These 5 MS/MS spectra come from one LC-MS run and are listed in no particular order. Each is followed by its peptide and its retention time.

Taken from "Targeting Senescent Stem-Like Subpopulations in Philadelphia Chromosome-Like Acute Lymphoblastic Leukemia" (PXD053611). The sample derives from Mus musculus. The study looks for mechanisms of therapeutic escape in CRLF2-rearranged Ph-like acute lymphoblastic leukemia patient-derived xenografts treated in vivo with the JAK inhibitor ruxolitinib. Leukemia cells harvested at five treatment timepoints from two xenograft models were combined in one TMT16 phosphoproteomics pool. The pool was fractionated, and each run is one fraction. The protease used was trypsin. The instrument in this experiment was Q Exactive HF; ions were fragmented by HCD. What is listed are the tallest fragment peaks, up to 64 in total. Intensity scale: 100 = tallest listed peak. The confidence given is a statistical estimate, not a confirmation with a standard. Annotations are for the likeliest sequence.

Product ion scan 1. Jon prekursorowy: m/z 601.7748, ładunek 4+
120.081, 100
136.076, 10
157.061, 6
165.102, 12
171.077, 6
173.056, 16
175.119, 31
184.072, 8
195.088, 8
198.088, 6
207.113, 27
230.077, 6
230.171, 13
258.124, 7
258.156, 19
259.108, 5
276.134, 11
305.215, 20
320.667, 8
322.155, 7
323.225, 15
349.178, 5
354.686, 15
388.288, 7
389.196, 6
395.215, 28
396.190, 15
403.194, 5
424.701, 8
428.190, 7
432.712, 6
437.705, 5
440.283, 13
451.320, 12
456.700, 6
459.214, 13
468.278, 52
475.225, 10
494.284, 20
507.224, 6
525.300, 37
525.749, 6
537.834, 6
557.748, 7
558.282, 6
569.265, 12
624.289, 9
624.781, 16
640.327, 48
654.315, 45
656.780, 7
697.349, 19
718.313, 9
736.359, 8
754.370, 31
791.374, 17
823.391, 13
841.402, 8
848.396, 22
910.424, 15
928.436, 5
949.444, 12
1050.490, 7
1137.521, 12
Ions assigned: 120.081 (immonium F); 136.076 (immonium Y); 173.056 (int(GD)); 175.119 (y1); 195.088 (int(GH)); 230.077 (int(GDG)); 258.156 (y2-CH4SO); 276.134 (int(FQ)); 305.215 (whole tag); 322.155 (y2); 395.215 (y3-CH4SO); 396.190 (y6-CH4SO(2+)); 424.701 (y7-CH4SO(2+)); 428.190 (y6(2+)); 440.283 (a1); 456.700 (y7(2+)); 459.214 (y3); 468.278 (b1); 475.225 (y8-CH4SO(2+)); 494.284 (y4-CH4SO); 507.224 (y8(2+)); 525.300 (b2); 525.749 (y9-CH4SO(2+)); 557.748 (y9(2+)); 558.282 (y4); 640.327 (b3); 654.315 (y5-CH4SO); 656.780 (y11-NH3(2+)); 697.349 (b4); 718.313 (y5); 736.359 (b5-H2O); 754.370 (b5); 791.374 (y6-CH4SO); 823.391 (b6-H2O); 841.402 (b6); 848.396 (y7-CH4SO); 910.424 (b7-H2O); 928.436 (b7); 949.444 (y8-CH4SO); 1050.490 (y9-CH4SO); 1137.521 (y10-CH4SO)
Best hit: [TMTpro]-YGDGGSSFQSTTGHC[Carbamidomethyl]VHM[Oxidation]R (99%)
Recorded at 35.7 min

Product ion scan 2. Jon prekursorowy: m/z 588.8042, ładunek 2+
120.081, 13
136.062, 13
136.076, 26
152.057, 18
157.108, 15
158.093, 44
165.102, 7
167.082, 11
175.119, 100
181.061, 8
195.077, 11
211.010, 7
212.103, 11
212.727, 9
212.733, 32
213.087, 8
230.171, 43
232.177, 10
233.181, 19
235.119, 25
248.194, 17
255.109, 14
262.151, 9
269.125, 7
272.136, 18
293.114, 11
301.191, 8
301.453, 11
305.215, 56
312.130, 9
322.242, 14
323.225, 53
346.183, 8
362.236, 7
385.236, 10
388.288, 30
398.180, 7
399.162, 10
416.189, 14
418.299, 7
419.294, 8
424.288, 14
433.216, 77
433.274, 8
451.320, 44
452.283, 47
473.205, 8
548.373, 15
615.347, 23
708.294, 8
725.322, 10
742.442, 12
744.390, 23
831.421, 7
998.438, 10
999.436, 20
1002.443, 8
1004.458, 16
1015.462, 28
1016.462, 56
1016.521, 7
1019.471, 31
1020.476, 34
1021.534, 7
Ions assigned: 120.081 (immonium F); 136.076 (immonium Y); 157.108 (y1-H2O); 158.093 (y1-NH3); 175.119 (y1); 272.136 (y2-NH3); 305.215 (whole tag); 346.183 (y3); 416.189 (y4-NH3); 424.288 (a1); 433.216 (y4); 452.283 (b1); 615.347 (b2); 708.294 (y6-NH3); 725.322 (y6); 744.390 (b3); 831.421 (b4)
Best hit: [TMTpro]-FYESGNR (98%)
Recorded at 29.9 min

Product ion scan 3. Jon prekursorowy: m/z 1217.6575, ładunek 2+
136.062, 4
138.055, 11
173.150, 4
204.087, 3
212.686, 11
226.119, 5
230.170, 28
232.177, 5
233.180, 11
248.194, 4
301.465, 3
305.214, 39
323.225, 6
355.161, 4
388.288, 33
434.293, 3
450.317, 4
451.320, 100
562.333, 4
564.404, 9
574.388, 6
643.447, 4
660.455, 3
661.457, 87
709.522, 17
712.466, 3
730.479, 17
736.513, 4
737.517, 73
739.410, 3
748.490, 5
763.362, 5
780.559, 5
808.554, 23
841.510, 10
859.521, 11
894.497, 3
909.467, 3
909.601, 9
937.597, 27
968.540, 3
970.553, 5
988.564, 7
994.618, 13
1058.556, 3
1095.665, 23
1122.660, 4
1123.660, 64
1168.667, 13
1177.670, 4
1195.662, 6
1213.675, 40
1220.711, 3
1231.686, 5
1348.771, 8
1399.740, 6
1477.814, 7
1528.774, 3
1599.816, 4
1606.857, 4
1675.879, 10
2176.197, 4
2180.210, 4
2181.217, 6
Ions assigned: 226.119 (int(PQ)); 305.214 (whole tag); 355.161 (int(EPQ)); 434.293 (y1-NH3); 451.320 (y1); 564.404 (y2); 643.447 (y3-H2O); 661.457 (y3); 709.522 (a1); 730.479 (y4-H3PO4); 737.517 (b1); 739.410 (b8(2+)); 780.559 (a2); 808.554 (b2); 859.521 (y5-H3PO4); 909.601 (a3); 937.597 (b3); 988.564 (y6-H3PO4); 994.618 (b4); 1095.665 (a5); 1123.660 (b5); 1168.667 (precursor-H3PO4(2+)); 1213.675 (y8-H3PO4); 1220.711 (b6); 1348.771 (b7); 1399.740 (y10-H3PO4); 1477.814 (b8); 1528.774 (y11-H3PO4); 1599.816 (y12-H3PO4); 1606.857 (b9); 1675.879 (b10-H3PO4)
Best hit: [TMTpro]-K[TMTpro]AEGEPQEES[Phospho]PLK[TMTpro] (99%)
Recorded at 50.6 min

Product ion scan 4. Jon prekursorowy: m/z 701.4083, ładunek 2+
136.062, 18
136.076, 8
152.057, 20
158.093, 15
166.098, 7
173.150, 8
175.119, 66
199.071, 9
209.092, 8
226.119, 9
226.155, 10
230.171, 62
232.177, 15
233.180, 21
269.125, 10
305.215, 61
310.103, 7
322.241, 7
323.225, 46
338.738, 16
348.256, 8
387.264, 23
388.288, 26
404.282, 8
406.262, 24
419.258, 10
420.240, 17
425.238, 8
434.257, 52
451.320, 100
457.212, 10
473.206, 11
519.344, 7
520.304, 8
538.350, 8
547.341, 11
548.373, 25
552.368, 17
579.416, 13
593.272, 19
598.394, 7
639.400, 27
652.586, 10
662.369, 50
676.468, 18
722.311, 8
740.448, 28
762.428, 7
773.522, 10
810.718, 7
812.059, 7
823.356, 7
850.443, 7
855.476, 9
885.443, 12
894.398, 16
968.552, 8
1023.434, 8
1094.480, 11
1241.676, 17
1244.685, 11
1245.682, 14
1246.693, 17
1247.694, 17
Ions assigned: 305.215 (whole tag); 406.262 (a1); 434.257 (b1); 451.320 (y1); 519.344 (a2); 547.341 (b2); 552.368 (y2); 639.400 (y3); 662.369 (b3); 740.448 (y4); 850.443 (b5); 855.476 (y5); 968.552 (y6)
Best hit: [TMTpro]-EIDTSTK[TMTpro] (99%)
Recorded at 33.2 min

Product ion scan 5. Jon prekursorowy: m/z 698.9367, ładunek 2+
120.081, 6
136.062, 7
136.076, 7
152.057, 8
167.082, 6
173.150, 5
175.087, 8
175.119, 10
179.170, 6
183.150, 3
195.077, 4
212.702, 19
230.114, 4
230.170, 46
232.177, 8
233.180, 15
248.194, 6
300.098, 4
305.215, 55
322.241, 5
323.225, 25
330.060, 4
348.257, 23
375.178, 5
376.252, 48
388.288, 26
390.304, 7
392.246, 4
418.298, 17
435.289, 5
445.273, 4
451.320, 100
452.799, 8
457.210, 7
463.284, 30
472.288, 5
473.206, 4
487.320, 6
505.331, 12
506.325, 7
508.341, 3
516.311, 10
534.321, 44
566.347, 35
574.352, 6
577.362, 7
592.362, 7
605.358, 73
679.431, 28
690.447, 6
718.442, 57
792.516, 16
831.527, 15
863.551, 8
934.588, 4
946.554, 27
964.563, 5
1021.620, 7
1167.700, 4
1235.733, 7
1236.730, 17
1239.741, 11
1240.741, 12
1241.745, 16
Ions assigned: 230.114 (int(SAA)); 305.215 (whole tag); 348.257 (a1); 376.252 (b1); 435.289 (a2); 445.273 (b2-H2O); 451.320 (y1); 463.284 (b2); 506.325 (a3); 516.311 (b3-H2O); 534.321 (b3); 566.347 (y2); 577.362 (a4); 605.358 (b4); 679.431 (y3); 690.447 (a5); 718.442 (b5); 792.516 (y4); 831.527 (b6); 863.551 (y5); 934.588 (y6); 946.554 (b7); 1021.620 (y7)
Best hit: [TMTpro]-ASAALLDK[TMTpro] (99%)
Recorded at 67.0 min